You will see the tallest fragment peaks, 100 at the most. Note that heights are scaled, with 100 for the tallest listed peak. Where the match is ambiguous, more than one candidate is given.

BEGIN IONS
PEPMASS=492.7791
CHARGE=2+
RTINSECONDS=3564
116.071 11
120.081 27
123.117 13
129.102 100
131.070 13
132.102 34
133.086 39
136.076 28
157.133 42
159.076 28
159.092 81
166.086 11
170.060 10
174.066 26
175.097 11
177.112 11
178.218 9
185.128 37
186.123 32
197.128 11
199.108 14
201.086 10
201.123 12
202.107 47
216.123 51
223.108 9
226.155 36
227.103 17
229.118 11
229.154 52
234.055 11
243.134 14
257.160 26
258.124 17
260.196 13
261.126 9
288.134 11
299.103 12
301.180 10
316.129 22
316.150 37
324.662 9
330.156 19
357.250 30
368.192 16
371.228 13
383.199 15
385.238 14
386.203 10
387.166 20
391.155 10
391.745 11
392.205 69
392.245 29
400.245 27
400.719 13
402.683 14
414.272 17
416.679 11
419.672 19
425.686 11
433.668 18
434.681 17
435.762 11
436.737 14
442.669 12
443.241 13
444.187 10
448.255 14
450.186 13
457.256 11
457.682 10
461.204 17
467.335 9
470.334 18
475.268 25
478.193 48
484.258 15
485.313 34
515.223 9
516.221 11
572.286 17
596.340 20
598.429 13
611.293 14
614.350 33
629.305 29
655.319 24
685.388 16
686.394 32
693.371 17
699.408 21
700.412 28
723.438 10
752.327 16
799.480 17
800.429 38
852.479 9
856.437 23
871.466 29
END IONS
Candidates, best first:
- IAWEAGKPL (confidence 0.99)
Modifications: none
Formula: C47H73N11O12
Mass error: -0.4 ppm
Intensity explained: 28%
Bonds covered: 8 of 8
Species: Homo sapiens
Neutral mass: 983.544 Da
Order taken from the database: none
Explained peaks: 132.102 -> y1, 157.133 -> a2, 159.092 -> W immonium, 185.128 -> b2, 229.154 -> y2, 257.160 -> internal-AGK, 357.250 -> y3, 386.203 -> internal-EAGK, 387.166 -> internal-AWE, 392.205 -> y7-NH3^2+, 400.719 -> y7^2+, 414.272 -> y4, 444.187 -> internal-WEAG, 485.313 -> y5, 596.340 -> y6-H2O, 614.350 -> y6, 800.429 -> y7, 871.466 -> y8

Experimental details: This one is from Homo sapiens. Conditions of this sample: extract: HLA-I bound peptides (immunoprecipitation). Protease treatment was omitted before the peptides were measured. Instrument = Orbitrap Fusion Lumos; fragmentation = HCD.